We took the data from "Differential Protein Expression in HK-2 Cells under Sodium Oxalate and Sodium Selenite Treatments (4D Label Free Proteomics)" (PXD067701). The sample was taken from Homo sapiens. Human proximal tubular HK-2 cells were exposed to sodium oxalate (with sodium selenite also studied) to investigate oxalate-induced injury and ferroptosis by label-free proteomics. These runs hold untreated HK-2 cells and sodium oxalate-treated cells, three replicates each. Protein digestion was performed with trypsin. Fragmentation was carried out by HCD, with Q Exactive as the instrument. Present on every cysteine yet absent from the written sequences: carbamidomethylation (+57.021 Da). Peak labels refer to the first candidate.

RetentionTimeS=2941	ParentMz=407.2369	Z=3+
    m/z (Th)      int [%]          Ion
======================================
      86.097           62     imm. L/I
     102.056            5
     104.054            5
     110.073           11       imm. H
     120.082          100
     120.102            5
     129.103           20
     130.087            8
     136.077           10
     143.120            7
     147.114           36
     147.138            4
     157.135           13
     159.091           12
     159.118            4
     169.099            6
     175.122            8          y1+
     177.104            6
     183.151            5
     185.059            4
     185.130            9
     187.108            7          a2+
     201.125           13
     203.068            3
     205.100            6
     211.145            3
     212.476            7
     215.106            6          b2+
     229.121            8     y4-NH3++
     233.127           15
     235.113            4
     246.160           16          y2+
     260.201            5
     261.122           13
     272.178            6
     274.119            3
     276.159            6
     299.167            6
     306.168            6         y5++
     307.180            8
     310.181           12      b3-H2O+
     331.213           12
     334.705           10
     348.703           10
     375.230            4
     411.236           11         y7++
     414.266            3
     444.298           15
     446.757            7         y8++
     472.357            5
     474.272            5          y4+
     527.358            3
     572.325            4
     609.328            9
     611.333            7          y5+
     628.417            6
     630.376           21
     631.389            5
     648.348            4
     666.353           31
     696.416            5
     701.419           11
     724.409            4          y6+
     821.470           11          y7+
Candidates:
1. VDLAPLHLDAR: 99%
Mods: none
Calculated monoisotopic mass: 1218.6721 Da
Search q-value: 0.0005
From protein: General transcription factor 3C polypeptide 3 (GTF3C3, Q9Y5Q9)
Protein positions: 483-493
Observed mass: 1218.689 Da